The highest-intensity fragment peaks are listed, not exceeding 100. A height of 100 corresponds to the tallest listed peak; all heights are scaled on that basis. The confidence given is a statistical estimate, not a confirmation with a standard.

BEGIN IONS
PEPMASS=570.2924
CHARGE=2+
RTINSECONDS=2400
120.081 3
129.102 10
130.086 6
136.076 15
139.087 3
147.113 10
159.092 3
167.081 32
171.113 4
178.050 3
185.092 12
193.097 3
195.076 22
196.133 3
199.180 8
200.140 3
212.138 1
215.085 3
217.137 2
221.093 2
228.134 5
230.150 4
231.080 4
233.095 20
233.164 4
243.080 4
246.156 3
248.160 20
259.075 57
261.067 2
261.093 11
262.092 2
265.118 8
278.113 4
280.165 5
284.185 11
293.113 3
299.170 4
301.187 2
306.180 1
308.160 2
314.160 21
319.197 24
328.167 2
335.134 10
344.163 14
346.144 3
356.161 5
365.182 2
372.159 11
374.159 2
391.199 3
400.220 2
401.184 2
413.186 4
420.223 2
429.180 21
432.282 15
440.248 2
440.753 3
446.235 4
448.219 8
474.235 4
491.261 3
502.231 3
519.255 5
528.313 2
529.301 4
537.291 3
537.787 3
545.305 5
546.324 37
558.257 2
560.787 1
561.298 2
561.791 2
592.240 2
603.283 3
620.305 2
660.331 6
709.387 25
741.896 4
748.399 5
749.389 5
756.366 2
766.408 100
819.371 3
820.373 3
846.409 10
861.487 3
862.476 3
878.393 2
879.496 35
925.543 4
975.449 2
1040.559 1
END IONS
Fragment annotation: 147.113 y_1+ +K, 248.160 y_2+ +T, 319.197 y_3+ +A, 432.282 y_4+ +L, 546.324 y_5+ +N, 709.387 y_6+ +Y, 766.408 y_7+ +G, 879.496 y_8+ +I, 440.248 y_8++, 261.093 b_2+ +Q(deam)M, 129.102 y_1-H2O+, 130.086 y_1-NH3+, 230.150 y_2-H2O+, 301.187 y_3-H2O+, 528.313 y_5-H2O+, 529.301 y_5-NH3+, 748.399 y_7-H2O+, 749.389 y_7-NH3+, 861.487 y_8-H2O+, 243.080 b_2-H2O+, 356.161 b_3-H2O+, 413.186 b_4-H2O+, 233.095 a_2+, 171.113 int. IG, 193.097 int. GY-CO, 200.140 int. NL-CO, 221.093 int. GY, 228.134 int. NL, 278.113 int. YN, 299.170 int. NLA, 335.134 int. GYN, 391.199 int. YNL, 400.220 int. NLAT, 448.219 int. IGYN, 136.076 imm(Y)
Candidates, best first:
- Q(deam)MIGYNLATK | 0.99
Modifications: deamidation on Q1
Mass error: +0.9 ppm
Backbone bonds with an ion: 8 of 9
Measured neutral mass: 1138.570 Da
Order taken from the database: Q1-M2

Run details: Source organism: Homo sapiens. Cleaved with trypsin. Fragmented using HCD.